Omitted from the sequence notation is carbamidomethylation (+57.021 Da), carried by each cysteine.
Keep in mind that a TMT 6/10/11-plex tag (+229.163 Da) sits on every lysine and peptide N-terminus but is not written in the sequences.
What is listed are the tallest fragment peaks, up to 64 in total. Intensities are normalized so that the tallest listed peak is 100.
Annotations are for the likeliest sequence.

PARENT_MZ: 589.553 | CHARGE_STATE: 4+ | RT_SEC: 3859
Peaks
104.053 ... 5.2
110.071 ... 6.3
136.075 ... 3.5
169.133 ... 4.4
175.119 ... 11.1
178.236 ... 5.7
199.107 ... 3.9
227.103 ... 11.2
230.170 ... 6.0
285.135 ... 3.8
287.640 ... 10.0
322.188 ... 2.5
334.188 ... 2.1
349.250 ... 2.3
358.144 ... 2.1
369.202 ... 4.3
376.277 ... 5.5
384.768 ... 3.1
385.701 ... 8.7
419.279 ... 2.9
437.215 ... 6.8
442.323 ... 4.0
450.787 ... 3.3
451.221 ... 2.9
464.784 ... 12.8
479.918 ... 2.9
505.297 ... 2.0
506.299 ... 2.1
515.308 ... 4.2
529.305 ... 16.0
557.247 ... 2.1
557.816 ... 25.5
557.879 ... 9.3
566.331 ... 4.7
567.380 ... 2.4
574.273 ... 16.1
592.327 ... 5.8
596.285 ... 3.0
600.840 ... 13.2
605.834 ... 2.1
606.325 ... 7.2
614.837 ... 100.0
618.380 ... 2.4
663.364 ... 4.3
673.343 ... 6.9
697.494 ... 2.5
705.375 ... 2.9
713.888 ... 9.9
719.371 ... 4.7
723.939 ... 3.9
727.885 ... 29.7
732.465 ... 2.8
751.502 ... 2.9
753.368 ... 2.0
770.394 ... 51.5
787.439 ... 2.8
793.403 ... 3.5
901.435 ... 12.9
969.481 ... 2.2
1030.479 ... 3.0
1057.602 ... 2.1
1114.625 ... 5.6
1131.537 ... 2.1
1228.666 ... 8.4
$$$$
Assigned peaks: 175.119 (y1); 437.215 (y3); 574.273 (y4); 287.640 (y4++); 673.343 (y5); 770.394 (y6); 385.701 (y6++); 901.435 (y7); 451.221 (y7++); 1030.479 (y8); 697.494 (b4); 349.250 (b4++); 384.768 (b5++); 464.784 (b6++); 1057.602 (b7); 529.305 (b7++); 1114.625 (b8); 557.816 (b8++); 1228.666 (b9); 614.837 (b9++); 663.364 (b10++); 727.885 (b11++); 793.403 (b12++); 557.247 (y4-NH3); 753.368 (y6-NH3); 567.380 (b3-NH3); 751.502 (b5-NH3); 605.834 (b9-H2O++); 606.325 (b9-NH3++); 719.371 (b11-NH3++); 199.107 (int PE-CO); 227.103 (int PE); 285.135 (int HF); 334.188 (int PVH); 358.144 (int PEM); 596.285 (int PVHFD); 104.053 (imm(M)); 110.071 (imm(H)); 230.170 (whole tag)
Assignment: RVVIACEGNPEMPVHFDR (very strong)
Modified residues: only the fixed ones | Calculated mass: 2354.1826 Da | Explained intensity: 79% | Cleavages seen: 13 of 17 | Taxon: Felis catus | Precursor neutral mass: 2354.183 Da | Stretches of unproven order: R1-I4, F16-D17

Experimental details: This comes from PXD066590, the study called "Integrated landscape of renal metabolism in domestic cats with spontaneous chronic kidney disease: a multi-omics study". Derived from Felis catus. The sample: material: kidney medulla. Cleaved with trypsin. Mass spectrometer used: Orbitrap Fusion Lumos.